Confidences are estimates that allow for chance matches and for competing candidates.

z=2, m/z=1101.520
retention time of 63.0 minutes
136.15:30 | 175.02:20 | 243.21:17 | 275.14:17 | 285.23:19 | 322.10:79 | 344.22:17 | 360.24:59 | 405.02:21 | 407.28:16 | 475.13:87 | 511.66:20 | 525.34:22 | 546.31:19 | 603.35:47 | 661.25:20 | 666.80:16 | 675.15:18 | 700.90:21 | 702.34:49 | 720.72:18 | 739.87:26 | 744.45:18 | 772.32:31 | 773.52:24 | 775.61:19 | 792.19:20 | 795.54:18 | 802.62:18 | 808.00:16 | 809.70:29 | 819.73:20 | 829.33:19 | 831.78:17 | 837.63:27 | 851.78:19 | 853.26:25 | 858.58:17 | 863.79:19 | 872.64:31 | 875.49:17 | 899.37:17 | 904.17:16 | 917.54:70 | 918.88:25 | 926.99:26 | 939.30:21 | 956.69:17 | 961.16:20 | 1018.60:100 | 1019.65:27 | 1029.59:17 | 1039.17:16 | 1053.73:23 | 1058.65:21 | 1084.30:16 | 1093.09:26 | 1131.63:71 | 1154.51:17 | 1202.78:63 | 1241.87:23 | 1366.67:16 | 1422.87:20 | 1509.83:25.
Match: TGYLEESGYALTGSAVQN(+0.98)GQR
Estimated confidence: almost certain, 98%
Intensity explained: 44% | Bonds covered: 11 of 20
Annotation: [(360.24, "y3 +GQR"), (475.13, "y4 +N(+0.98)"), (603.35, "y5 +Q"), (702.34, "y6 +V"), (917.54, "y9 +GSA"), (1018.60, "y10 +T"), (1131.63, "y11 +L"), (1202.78, "y12 +A"), (1422.87, "y14 +GY"), (1509.83, "y15 +S"), (322.10, "b3 +TGY"), (285.23, "y2-H2O"), (546.31, "b5-H2O"), (407.28, "a4"), (136.15, "imm Y"), (1019.65, "y10 isotope")]

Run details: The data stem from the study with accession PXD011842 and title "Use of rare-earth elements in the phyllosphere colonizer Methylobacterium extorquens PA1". Sample: Methylorubrum extorquens PA1. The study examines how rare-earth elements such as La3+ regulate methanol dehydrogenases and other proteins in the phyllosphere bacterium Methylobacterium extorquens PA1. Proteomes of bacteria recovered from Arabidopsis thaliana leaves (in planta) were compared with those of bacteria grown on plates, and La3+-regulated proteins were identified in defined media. Sample details: strain: PA1; material: bacterial cells. The protease here was trypsin. MS instrument: Orbitrap Fusion | fragmentation: HCD. MS2 resolution: low (0.5 m/z tolerance).